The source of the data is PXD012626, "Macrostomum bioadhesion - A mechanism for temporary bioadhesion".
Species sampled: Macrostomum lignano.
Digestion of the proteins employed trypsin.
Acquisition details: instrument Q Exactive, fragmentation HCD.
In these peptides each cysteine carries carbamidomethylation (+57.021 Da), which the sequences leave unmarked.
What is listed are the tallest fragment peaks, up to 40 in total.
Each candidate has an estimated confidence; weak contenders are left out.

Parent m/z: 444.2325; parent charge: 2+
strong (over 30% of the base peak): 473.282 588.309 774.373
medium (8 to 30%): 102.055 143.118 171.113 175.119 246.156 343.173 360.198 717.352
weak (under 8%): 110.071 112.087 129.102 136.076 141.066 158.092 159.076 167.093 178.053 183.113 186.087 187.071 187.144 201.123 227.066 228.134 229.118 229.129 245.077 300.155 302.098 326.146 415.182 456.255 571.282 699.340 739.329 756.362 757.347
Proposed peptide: LGEDLNAR [99%]
Formula: C36H62N12O14; Backbone bonds with an ion: 7 of 7; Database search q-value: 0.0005; Neutral mass: 886.450 Da
Ion assignments: 774.373: y7, 473.282: y4, 588.309: y5, 171.113: b2, 717.352: y6, 143.118: a2, 175.119: y1, 360.198: y3, 102.055: E immonium, 246.156: y2, 343.173: y3-NH3, 187.071: GE internal, 756.362: y7-H2O, 302.098: GED internal, 159.076: GE-CO internal, 757.347: y7-NH3, 699.340: y6-H2O, 158.092: y1-NH3, 201.123: DL-CO internal, 229.129: y2-NH3, 186.087: NA internal, 456.255: y4-NH3, 245.077: ED internal, 415.182: b4, 300.155: b3, 227.066: ED-H2O internal, 228.134: LN internal, 112.087: R-NH3 immonium, 229.118: DL internal, 571.282: y5-NH3